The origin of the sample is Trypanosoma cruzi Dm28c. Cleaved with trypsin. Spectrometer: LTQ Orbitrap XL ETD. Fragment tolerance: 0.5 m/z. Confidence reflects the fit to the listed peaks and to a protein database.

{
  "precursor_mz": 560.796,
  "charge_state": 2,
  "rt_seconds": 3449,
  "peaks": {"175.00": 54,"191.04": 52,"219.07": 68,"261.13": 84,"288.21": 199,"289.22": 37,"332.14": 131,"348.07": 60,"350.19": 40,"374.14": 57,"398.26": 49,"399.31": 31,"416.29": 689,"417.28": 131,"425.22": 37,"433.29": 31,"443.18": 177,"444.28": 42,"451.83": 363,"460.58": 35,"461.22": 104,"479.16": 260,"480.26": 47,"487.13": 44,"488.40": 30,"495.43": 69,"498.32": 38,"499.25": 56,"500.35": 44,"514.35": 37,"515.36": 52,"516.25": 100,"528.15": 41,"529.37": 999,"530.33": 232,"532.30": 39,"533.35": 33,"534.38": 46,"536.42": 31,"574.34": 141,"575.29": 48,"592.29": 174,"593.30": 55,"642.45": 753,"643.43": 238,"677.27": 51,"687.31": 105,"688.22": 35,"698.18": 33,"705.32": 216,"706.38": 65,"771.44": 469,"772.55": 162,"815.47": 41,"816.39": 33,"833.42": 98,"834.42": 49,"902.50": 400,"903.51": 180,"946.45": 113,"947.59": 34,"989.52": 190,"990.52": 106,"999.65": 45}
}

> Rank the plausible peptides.
MSMELLQLR - secure, 99%

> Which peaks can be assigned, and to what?
175.00 [y(1) +R], 288.21 [y(2) +L], 416.29 [y(3) +Q], 529.37 [y(4) +L], 642.45 [y(5) +L], 771.44 [y(6) +E], 902.50 [y(7) +M], 451.83 [y(7) 2+], 989.52 [y(8) +S], 495.43 [y(8) 2+], 219.07 [b(2) +MS], 350.19 [b(3) +M], 479.16 [b(4) +E], 592.29 [b(5) +L], 705.32 [b(6) +L], 833.42 [b(7) +Q], 946.45 [b(8) +L], 398.26 [y(3)-H2O], 332.14 [b(3)-H2O], 461.22 [b(4)-H2O], 574.34 [b(5)-H2O], 687.31 [b(6)-H2O], 815.47 [b(7)-H2O], 191.04 [a(2)], 417.28 [y(3) isotope], 480.26 [b(4) isotope], 530.33 [y(4) isotope], 575.29 [b(5)-H2O isotope], 593.30 [b(5) isotope], 643.43 [y(5) isotope], 688.22 [b(6)-H2O isotope], 706.38 [b(6) isotope], 772.55 [y(6) isotope], 834.42 [b(7) isotope], 903.51 [y(7) isotope], 947.59 [b(8) isotope], 990.52 [y(8) isotope]

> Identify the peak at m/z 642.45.
Ion y(5) is the peak at m/z 642.45: the last 5 residues (LLQLR), charge 1+.

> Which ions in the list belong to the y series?
y1, y2, y3, y4, y5, y6, y7 and y8.

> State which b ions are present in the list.
b2, b3, b4, b5, b6, b7 and b8.

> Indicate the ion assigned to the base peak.
The identity of the m/z 529.37 peak is y(4): the last 4 residues (LQLR), charge 1+.